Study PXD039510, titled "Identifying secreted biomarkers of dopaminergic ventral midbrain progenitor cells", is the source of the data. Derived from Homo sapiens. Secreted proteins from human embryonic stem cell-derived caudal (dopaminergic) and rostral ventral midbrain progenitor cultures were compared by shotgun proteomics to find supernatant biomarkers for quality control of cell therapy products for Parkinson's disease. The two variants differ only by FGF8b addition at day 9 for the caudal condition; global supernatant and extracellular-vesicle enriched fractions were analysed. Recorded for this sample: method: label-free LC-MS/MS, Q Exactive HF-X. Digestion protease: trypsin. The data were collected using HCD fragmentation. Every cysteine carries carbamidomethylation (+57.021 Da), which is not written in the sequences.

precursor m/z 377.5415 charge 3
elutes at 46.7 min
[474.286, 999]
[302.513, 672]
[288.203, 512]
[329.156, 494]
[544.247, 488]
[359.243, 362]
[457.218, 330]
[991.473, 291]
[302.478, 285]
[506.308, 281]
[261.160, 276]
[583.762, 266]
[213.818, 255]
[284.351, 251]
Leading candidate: RGDQSLWIR
Certainty: secure
Mods: none
Explained intensity: 49%
Bonds covered: 5 of 8
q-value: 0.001
Taxon: Homo sapiens
Neutral mass: 1129.603 Da
Matched peaks:
  474.286 y3
  288.203 y2
  329.156 b3
  544.247 b5
  457.218 b4